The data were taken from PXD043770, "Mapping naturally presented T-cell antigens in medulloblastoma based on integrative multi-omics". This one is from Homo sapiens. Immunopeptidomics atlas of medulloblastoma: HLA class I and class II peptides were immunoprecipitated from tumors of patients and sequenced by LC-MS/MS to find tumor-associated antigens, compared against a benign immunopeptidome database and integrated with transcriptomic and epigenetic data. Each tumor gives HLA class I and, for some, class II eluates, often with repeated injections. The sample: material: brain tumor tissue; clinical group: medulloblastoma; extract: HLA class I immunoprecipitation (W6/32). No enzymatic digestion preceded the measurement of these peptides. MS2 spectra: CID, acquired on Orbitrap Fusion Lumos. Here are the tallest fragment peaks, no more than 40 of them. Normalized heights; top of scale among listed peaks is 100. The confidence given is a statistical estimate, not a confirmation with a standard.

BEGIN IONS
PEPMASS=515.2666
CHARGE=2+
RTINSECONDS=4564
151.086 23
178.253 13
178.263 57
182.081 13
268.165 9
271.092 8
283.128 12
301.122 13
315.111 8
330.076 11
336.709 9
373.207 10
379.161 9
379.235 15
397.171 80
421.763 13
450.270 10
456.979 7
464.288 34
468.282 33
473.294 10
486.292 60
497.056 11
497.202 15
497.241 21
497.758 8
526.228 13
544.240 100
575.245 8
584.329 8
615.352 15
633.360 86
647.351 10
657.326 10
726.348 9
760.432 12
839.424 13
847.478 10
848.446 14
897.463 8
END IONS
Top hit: ATLSLFNTY (prob. 99%)
Modifications: none; Calculated monoisotopic mass: 1028.5179 Da; Precursor error: +0.8 ppm; Matched intensity: 59%; Organism: Homo sapiens
Assigned peaks:
544.240 → y4
633.360 → b6
397.171 → y3
486.292 → b5
468.282 → b5-H2O
615.352 → b6-H2O
848.446 → b8
839.424 → y7-H2O
182.081 → y1
526.228 → y4-H2O
283.128 → y2
373.207 → b4
657.326 → y5
726.348 → y6-H2O
379.161 → y3-H2O
268.165 → b3-H2O